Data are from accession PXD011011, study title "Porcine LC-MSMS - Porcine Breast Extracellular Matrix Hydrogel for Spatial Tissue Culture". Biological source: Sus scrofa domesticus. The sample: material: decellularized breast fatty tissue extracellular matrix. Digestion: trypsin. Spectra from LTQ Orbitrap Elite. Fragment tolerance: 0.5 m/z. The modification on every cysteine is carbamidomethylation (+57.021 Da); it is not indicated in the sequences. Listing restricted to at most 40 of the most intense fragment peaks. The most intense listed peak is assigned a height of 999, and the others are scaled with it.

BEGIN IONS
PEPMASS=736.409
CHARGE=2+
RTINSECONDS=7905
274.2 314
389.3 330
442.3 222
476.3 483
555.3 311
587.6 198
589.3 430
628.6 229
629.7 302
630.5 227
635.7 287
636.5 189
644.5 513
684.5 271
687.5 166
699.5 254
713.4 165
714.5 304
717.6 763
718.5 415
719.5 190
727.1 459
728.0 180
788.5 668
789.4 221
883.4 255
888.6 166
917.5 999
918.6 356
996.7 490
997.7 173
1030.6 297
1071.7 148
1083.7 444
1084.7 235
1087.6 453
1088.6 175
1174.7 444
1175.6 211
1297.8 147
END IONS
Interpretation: ALISGIEAQLSDVR (near certain)
Molecular formula: C63H110N18O22 | Matched intensity: 74% | Cleavages seen: 12 of 13 | Measured neutral mass: 1470.803 Da | Order not fixed by the main ion series: A1-L2
Annotated peaks:
274.2  y2
389.3  y3
442.3  b5
476.3  y4
555.3  b6
589.3  y5
644.5  y12^2+
684.5  b7
717.6  y6
718.5  y6 isotope
788.5  y7
789.4  y7 isotope
883.4  b9
917.5  y8
918.6  y8 isotope
996.7  b10
997.7  b10 isotope
1030.6  y9
1083.7  b11
1084.7  b11 isotope
1087.6  y10
1088.6  y10 isotope
1174.7  y11
1175.6  y11 isotope
1297.8  b13